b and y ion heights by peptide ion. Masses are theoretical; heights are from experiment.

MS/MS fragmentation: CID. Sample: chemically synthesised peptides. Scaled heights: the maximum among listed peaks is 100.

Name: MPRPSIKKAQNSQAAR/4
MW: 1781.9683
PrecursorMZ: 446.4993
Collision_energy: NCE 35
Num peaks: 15
175.119 1 y1
246.156 2 y2
317.193 10 y3
379.890 2 b10³⁺
417.905 2 b11³⁺
434.581 4 y12³⁺
487.262 2 y9²⁺
489.601 2 b13³⁺
513.280 1 b14³⁺
518.966 2 y14³⁺
532.284 3 y5
551.310 100 y10²⁺
569.286 7 b5
626.353 3 b11²⁺
669.869 2 b12²⁺

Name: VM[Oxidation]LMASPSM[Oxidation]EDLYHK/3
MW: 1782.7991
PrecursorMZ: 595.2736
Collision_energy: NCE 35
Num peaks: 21
247.111 9 b2
284.172 2 y2
360.195 7 b3
447.235 2 y3
476.216 2 y7²⁺
491.236 3 b4
519.732 2 y8²⁺
560.319 5 y4
562.273 11 b5
568.258 18 y9²⁺
611.774 10 y10²⁺
647.293 19 y11²⁺
649.305 2 b6
675.346 2 y5
712.813 27 y12²⁺
769.355 100 y13²⁺
804.389 2 y6
819.354 3 b14²⁺
842.873 8 y14²⁺
951.424 1 y7
1135.509 3 y9

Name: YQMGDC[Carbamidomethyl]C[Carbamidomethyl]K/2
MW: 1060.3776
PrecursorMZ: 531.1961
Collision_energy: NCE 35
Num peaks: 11
292.129 46 b2
307.143 1 y2
423.170 8 b3
449.664 4 y7²⁺
467.174 6 y3
582.201 2 y4
595.218 4 b5
639.223 30 y5
770.263 100 y6
898.322 2 y7
915.279 1 b7

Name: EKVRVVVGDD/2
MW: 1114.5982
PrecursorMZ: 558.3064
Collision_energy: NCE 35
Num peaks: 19
249.072 21 y2
258.145 2 b2
306.093 33 y3
356.229 1 b6²⁺
357.213 7 b3
405.162 81 y4
434.274 4 b8²⁺
491.788 100 b9²⁺
493.785 21 y9²⁺
504.230 8 y5
513.314 8 b4
603.298 5 y6
612.383 9 b5
711.451 67 b6
759.400 22 y7
810.520 73 b7
858.468 37 y8
867.541 11 b8
982.568 3 b9

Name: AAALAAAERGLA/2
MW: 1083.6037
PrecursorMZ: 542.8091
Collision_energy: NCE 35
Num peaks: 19
214.119 2 b3
260.160 2 y3
327.203 4 b4
398.240 10 b5
413.233 3 b9²⁺
416.262 3 y4
436.253 1 y9²⁺
441.743 17 b10²⁺
469.277 10 b6
471.772 3 y10²⁺
498.285 100 b11²⁺
507.291 2 y11²⁺
616.341 10 y6
669.357 4 b8
687.378 13 y7
758.416 9 y8
825.458 10 b9
871.500 1 y9
882.479 35 b10

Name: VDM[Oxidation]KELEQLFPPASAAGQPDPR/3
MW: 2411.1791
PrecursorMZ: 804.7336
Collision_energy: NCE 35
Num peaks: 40
272.172 20 y2
484.251 7 y4
485.241 3 y10²⁺
495.234 3 b8²⁺
551.776 8 b9²⁺
582.294 100 y12²⁺
612.310 4 y5
619.276 1 b5
625.310 21 b10²⁺
655.828 5 y13²⁺
669.331 9 y6
673.837 5 b11²⁺
712.370 4 y14²⁺
722.363 3 b12²⁺
732.360 7 b6
740.369 11 y7
757.882 8 b13²⁺
776.399 6 y15²⁺
811.406 2 y8
836.916 6 b15²⁺
840.921 2 y16²⁺
861.402 3 b7
872.435 12 b16²⁺
897.463 1 y17²⁺
898.438 5 y9
900.945 4 b17²⁺
961.984 2 y18²⁺
964.975 22 b18²⁺
969.475 3 y10
989.461 2 b8
1013.501 2 b19²⁺
1026.031 2 y19²⁺
1066.528 8 y11
1071.015 14 b20²⁺
1099.549 3 y20²⁺
1102.545 6 b9
1119.541 3 b21²⁺
1163.580 23 y12
1249.613 50 b10
1310.649 1 y13

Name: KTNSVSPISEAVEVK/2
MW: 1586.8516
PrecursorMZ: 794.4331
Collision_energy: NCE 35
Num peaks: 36
246.181 7 y2
344.193 1 b3
357.693 8 b7²⁺
375.224 5 y3
381.206 2 y7²⁺
414.235 2 b8²⁺
431.225 2 b4
474.292 4 y4
486.274 2 y9²⁺
522.272 2 b10²⁺
530.293 19 b5
545.329 11 y5
557.791 6 b11²⁺
607.325 2 b12²⁺
617.325 14 b6
671.846 4 b13²⁺
674.372 4 y6
679.862 6 y13²⁺
714.378 2 b7
721.380 7 b14²⁺
730.386 9 y14²⁺
761.404 25 y7
827.462 9 b8
874.488 2 y8
914.494 3 b9
971.541 59 y9
1043.537 9 b10
1058.573 100 y10
1114.574 9 b11
1157.641 15 y11
1213.642 14 b12
1244.673 10 y12
1342.685 25 b13
1358.716 14 y13
1441.753 14 b14
1459.764 16 y14